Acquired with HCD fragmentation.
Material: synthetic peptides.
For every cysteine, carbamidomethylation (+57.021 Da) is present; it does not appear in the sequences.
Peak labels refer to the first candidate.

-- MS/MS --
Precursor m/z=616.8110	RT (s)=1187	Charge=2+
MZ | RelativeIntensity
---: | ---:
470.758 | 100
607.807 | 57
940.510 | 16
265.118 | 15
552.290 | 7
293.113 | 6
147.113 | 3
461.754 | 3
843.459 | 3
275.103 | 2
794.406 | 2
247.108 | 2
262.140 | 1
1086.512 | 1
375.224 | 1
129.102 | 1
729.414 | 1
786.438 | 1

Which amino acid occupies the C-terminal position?
The residue is lysine (K).

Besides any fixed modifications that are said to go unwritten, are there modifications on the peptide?
Negative.

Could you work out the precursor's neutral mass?
1231.607 Da [(m/z − 1.00728) × 2].

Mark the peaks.
147.113 y1 +K, 262.140 y2 +D, 375.224 y3 +L, 729.414 y6 +PKE, 786.438 y7 +G, 843.459 y8 +G, 940.510 y9 +P, 470.758 y9++, 552.290 y10++ +Y, 293.113 b2 +EY, 1086.512 b10, 129.102 y1-H2O, 461.754 y9-H2O++, 275.103 b2-H2O, 265.118 a2, 607.807 precursor-H2O++

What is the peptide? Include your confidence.
EYPGGPKELDK
Conf.: 0.99